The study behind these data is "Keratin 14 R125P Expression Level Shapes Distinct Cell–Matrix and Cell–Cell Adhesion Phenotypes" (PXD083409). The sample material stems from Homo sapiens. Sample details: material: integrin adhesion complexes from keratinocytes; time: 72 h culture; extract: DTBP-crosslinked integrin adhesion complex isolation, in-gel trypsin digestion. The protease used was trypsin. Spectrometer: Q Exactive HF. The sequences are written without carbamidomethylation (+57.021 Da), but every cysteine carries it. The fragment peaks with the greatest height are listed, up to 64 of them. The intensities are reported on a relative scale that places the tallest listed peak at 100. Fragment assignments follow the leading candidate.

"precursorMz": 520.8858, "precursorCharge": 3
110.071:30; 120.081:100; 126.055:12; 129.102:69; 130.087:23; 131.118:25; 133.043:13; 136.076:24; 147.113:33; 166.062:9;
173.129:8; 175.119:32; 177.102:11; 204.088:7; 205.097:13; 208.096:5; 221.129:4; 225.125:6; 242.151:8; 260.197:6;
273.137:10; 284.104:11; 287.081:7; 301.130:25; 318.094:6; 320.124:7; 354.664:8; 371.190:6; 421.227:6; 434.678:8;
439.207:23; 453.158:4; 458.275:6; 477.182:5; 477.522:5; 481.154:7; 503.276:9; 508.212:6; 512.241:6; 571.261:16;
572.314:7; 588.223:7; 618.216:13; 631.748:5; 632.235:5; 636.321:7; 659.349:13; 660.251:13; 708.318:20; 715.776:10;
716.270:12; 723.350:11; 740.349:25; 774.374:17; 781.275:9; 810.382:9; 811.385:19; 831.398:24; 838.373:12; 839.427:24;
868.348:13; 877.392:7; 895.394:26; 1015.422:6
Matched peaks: 175.119 y1 | 571.261 y5 | 708.318 y6 | 354.664 y6 2+ | 868.348 y7 | 434.678 y7 2+ | 1015.422 y8 | 508.212 y8 2+ | 588.223 y9 2+ | 631.748 y10 2+ | 660.251 y11 2+ | 242.151 b2 | 715.776 y12-NH3 2+ | 225.125 b2-NH3 | 110.071 immonium H | 120.081 immonium F | 133.043 immonium C(cam)
Peptide: LQGSCFCHGH(+15.99)ADR
Match probability: 70%
Measured neutral mass: 1559.636 Da